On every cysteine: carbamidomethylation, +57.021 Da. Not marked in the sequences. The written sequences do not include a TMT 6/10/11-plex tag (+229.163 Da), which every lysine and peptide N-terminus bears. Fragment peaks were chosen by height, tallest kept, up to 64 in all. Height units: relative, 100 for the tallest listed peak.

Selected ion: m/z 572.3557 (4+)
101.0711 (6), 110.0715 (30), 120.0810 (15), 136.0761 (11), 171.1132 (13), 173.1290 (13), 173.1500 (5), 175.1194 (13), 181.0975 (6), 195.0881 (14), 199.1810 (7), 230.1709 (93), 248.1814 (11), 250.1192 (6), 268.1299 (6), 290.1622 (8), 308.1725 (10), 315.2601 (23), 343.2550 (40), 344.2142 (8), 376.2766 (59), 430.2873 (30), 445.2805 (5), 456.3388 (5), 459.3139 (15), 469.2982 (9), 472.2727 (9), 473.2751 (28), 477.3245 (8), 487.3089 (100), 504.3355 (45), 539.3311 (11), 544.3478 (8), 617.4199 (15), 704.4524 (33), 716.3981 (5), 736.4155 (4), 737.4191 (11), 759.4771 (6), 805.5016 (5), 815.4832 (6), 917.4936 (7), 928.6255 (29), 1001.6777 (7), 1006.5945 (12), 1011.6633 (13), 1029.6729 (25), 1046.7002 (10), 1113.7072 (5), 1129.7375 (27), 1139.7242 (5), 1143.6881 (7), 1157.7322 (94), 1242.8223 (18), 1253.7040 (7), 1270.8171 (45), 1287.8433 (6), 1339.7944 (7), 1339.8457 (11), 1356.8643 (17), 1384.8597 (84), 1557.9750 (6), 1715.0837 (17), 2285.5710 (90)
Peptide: IIDKTQLNPTSLQK (confidence 0.99)
Mods: only the fixed ones
Formula: C94[13C]12H183N22[15N]3O29
Theoretical neutral mass: 2285.3927 Da
Precursor mass error: +0.4 ppm
Matched intensity: 62%
Bond coverage: 12 of 13
Measured neutral mass: 2285.394 Da
Peak annotations:
imm Q 101.0711
tag ion 230.1709
a1 315.2601
b1 343.2550
y4-NH3++ 344.2142
y1 376.2766
b2 456.3388
int. KT 459.3139
y2-NH3 487.3089
y2 504.3355
y3 617.4199
y4 704.4524
y5 805.5016
b4 928.6255
a5 1001.6777
b5-H2O 1011.6633
b5 1029.6729
a6 1129.7375
b6-H2O 1139.7242
b6 1157.7322
a7 1242.8223
b7 1270.8171
a8 1356.8643
b8 1384.8597

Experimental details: Sample species: Homo sapiens. Sample conditions: strain: iPSC line with NKX2-1 GFP and SFTPC tdTomato reporters; material: iPSC-derived alveolar epithelial type 2 cells; genotype: doxycycline-inducible KRAS G12D in AAVS1; extract: whole proteome; tmt mix: doxycycline vs vehicle. Proteolysis: trypsin. The peptides were measured on Q Exactive HF-X. Note that fragments of known charge are reported as if singly charged.